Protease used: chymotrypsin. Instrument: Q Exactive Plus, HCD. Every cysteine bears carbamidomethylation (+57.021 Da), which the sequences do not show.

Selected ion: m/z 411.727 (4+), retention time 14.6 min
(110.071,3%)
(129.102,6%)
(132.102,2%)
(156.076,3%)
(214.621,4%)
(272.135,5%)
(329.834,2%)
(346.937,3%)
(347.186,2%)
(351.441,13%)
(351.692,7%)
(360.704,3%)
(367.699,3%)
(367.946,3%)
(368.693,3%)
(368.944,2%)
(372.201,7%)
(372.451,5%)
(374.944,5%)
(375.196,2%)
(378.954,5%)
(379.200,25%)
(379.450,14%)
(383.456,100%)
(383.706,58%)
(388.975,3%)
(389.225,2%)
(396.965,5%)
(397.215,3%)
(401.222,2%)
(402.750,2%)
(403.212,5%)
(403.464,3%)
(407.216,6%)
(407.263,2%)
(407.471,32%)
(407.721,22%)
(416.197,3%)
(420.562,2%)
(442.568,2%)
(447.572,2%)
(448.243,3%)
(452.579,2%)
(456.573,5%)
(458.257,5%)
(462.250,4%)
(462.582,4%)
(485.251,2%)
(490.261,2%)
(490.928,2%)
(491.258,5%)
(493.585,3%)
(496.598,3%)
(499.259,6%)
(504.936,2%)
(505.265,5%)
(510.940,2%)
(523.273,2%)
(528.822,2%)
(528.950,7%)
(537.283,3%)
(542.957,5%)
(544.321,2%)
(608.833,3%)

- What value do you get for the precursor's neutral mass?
  The value is 1642.879 Da, the product of (m/z − 1.00728) and 4.

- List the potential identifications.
  RDRCKDRIQRQL, very strong

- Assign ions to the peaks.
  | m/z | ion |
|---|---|
| 132.102 | y1 |
| 214.621 | b3^2+ |
| 272.135 | b2 |
| 329.834 | b7^3+ |
| 407.471 | precursor-17^4+ |
| 407.721 | precursor-17^4+ isotope |
| 416.197 | b6^2+ |
| 458.257 | y10^3+ |
| 462.250 | b10^3+ |
| 462.582 | b10^3+ isotope |
| 496.598 | y11^3+ |
| 504.936 | b11^3+ |
| 528.822 | y8^2+ |
| 544.321 | y4 |
| 608.833 | y9^2+ |

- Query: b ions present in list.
  b2, b3, b6, b7, b10 and b11.

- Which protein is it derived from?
  Syntaxin-1B (STX1B, P61266), residues 141 to 152.

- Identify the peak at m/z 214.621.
  m/z 214.621 is assigned as b3^2+, that is, the first 3 residues (RDR), charge 2+.